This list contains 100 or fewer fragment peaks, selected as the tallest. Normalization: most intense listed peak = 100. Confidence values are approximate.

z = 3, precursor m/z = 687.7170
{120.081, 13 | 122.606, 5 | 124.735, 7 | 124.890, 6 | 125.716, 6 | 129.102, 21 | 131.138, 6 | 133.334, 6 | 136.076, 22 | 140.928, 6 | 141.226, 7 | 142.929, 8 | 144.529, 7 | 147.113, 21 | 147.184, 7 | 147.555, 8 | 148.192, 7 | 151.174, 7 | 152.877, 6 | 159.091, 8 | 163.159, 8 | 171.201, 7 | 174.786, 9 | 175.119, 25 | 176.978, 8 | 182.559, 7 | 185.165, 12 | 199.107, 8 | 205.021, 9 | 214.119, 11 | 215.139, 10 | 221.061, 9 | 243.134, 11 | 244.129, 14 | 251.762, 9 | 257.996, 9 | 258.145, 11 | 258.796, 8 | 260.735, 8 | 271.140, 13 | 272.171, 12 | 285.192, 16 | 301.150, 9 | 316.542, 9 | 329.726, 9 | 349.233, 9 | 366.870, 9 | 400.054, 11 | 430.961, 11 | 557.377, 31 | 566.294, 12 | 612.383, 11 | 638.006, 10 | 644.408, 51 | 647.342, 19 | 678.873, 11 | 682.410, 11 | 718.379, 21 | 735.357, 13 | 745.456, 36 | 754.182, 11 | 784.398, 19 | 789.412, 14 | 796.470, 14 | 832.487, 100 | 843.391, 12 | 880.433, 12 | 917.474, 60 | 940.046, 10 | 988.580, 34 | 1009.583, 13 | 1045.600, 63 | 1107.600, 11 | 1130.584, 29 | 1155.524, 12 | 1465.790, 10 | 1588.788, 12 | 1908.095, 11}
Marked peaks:
120.081: Imm-F
175.119: y1
214.119: VGG internal
215.139: IE-CO internal
243.134: IE internal
244.129: GVS internal
258.145: b2
271.140: AAQ internal
301.150: GGVS internal
557.377: y5
644.408: y6
647.342: b5
718.379: b6
745.456: y7
789.412: b7
832.487: y8
917.474: b8
988.580: y10
1045.600: y11
1130.584: b11
Putative IDs: {"KEFIEAAQVGGVSTSGIVIR": "99%"}
PTMs: none | Elemental formula: C91H153N25O29 | Calculated monoisotopic mass: 2060.1266 Da | Precursor mass error: +1.2 ppm | Explained intensity: 50% | From protein: Oligopeptide transport system permease protein OppC (oppC, P0AFH7) | Protein's organism: Escherichia coli

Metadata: Organism(s): Escherichia coli. Enzymatic digestion was performed using trypsin. Spectra from Orbitrap Fusion Lumos.